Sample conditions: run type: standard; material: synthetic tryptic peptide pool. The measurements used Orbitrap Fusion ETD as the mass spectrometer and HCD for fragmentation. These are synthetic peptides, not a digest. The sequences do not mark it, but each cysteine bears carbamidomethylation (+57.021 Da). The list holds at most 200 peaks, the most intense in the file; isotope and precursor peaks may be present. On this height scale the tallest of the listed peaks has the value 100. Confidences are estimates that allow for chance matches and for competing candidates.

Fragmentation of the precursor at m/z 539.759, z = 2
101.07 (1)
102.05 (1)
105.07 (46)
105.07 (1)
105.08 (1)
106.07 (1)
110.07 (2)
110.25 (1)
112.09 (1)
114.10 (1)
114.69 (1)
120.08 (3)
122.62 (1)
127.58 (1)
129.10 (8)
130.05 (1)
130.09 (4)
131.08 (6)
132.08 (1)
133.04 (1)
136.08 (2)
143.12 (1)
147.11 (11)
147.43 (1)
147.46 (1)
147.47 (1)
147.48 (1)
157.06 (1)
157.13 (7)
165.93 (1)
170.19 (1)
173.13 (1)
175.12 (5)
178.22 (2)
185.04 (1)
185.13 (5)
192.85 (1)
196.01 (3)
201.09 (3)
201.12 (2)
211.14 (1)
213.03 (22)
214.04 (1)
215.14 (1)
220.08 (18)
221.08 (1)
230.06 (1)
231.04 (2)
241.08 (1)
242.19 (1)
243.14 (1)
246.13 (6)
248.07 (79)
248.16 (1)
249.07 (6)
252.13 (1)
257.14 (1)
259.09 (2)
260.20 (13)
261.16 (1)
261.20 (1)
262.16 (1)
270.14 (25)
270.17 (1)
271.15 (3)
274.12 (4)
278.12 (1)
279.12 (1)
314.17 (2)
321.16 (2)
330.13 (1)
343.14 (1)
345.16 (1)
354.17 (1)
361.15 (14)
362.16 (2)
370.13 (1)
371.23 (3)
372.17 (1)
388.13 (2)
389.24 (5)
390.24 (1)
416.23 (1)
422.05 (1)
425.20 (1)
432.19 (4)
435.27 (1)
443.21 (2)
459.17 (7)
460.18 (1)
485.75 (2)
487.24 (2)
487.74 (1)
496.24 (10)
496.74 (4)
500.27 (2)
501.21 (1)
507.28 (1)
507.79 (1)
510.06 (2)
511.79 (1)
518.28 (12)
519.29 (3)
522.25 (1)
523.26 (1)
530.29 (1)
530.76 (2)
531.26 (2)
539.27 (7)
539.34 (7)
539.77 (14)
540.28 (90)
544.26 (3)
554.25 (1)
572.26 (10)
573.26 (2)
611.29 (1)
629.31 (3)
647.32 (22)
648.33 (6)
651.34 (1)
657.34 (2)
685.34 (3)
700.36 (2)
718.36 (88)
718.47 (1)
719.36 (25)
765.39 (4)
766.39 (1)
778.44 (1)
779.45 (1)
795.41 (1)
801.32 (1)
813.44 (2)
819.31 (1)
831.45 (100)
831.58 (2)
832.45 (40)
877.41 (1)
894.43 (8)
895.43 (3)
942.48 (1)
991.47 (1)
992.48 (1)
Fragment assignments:
- 831.45: y(7)
- 718.36: y(6)
- 248.07: b(2)
- 832.45: y(7) iso1
- 719.36: y(6) iso1
- 647.32: y(5)
- 220.08: a(2)
- 361.15: b(3)
- 260.20: y(2)
- 518.28: y(4)
- 147.11: y(1)
- 496.24: y(8) 2+
- 129.10: y(1)-H2O
- 459.17: internal-AEEE
- 648.33: y(5) iso1
- 246.13: internal-CL-CO
- 249.07: b(2) iso1
- 389.24: y(3)
- 496.74: y(8) 2+ iso1
- 130.09: y(1)-NH3
- 274.12: internal-CL
- 432.19: b(4)
- 629.31: y(5)-H2O
- 371.23: y(3)-H2O
- 201.09: internal-AE
- 519.29: y(4) iso1
- 531.26: p-H2O 2+ iso1
- 500.27: y(4)-H2O
- 259.09: internal-EE
- 388.13: internal-EEE
- 530.76: p-H2O 2+
- 443.21: internal-LAEE
- 813.44: y(7)-H2O
- 487.24: y(8)-H2O 2+
- 362.16: b(3) iso1
- 372.17: internal-EEI
- 330.13: internal-AEE
- 242.19: y(2)-H2O
- 991.47: y(8)
- 133.04: Imm-C(cam)
- 261.20: y(2) iso1
- 501.21: internal-EEEI
- 460.18: internal-AEEE iso1
- 416.23: y(7) 2+
- 345.16: internal-CLA
- 243.14: internal-EI
- 487.74: y(8)-H2O 2+ iso1
- 215.14: internal-EI-CO
- 992.48: y(8) iso1
- 102.05: Imm-E
- 343.14: b(3)-H2O
- 230.06: b(2)-H2O
- 370.13: internal-EEE-H2O
- 241.08: internal-EE-H2O
- 354.17: internal-EEI-H2O
- 819.31: b(7)
- 221.08: a(2) iso1
- 390.24: y(3) iso1
Leading candidate: SCLAEEEIK
Confidence: secure
PTMs: only the fixed ones | Theoretical neutral mass: 1077.5012 Da | Matched intensity: 62% | Order taken from the database: none
Likely co-fragmented peptide: AIENTDFLR (2+, m/z 539.78): y(1) 175.12, b(2) 185.13, b(3) 314.17, y(3) 435.27, y(5) 651.34, y(6) 765.39, y(7) 894.43